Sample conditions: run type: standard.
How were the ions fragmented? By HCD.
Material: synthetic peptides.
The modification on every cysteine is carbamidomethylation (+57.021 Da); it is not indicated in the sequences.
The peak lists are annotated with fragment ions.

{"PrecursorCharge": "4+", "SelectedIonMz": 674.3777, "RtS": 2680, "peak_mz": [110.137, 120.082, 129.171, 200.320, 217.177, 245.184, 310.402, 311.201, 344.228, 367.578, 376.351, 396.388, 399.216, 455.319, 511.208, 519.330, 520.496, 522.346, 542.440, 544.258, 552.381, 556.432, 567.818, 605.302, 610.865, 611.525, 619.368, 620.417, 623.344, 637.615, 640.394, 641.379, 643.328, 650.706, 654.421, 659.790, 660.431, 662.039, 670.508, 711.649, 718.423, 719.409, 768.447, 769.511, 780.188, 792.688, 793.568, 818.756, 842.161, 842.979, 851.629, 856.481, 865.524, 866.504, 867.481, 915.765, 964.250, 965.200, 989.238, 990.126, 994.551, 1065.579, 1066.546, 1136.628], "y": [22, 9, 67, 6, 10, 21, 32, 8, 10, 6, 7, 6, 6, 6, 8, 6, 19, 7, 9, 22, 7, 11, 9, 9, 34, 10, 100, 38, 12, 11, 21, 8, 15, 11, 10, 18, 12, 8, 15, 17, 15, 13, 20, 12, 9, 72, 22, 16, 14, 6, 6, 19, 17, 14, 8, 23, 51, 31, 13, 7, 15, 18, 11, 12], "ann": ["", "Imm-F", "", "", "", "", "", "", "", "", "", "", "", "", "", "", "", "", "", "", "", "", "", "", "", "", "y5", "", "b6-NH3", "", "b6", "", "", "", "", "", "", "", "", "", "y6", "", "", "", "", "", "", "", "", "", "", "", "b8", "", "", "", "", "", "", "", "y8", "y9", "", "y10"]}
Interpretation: KLNVNAKPFVPNVHAAEFVPSFLR [90%]
Calculated mass: 2693.4806 Da
Intensity explained: 20%
Cleavages seen: 7 of 23